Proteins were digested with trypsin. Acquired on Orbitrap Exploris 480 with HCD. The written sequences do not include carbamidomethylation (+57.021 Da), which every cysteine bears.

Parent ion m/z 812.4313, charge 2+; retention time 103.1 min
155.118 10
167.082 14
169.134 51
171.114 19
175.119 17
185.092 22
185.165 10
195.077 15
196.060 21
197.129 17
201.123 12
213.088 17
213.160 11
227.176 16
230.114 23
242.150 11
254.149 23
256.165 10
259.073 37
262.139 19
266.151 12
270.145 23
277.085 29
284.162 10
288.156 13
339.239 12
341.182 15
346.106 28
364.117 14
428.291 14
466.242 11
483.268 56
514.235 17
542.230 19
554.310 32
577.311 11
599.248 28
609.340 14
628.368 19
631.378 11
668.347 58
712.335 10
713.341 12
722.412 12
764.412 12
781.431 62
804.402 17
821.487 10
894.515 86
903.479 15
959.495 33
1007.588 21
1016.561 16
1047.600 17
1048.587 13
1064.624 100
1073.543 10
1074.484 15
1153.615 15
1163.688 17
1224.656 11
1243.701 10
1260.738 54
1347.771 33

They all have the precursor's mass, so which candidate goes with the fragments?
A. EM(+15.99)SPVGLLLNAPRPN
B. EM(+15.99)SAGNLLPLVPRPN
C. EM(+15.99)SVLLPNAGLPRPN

A, sequence EM(+15.99)SPVGLLLNAPRPN. Matches (b and y ions) = 11 for A, 6 for B and 7 for C.

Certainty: very high
Ion assignments: [(1064.624, "y10+"), (894.515, "y8+"), (781.431, "y7+"), (668.347, "y6+"), (483.268, "y4+"), (1260.738, "y12+"), (169.134, "internal PV-CO"), (259.073, "b2-H2O+"), (1347.771, "y13+"), (277.085, "b2+"), (346.106, "b3-H2O+"), (599.248, "b6-H2O+"), (254.149, "internal PVG"), (230.114, "y2+"), (185.092, "internal SP"), (542.230, "b5-H2O+"), (171.114, "internal GL"), (1163.688, "y11+"), (197.129, "internal PV"), (213.088, "y2-NH3+"), (1047.600, "y10-NH3+"), (227.176, "internal LL"), (341.182, "internal SPVG"), (167.082, "internal SP-H2O"), (364.117, "b3+"), (266.151, "internal SPV-H2O"), (466.242, "y4-NH3+"), (284.162, "internal SPV"), (712.335, "b7-H2O+")]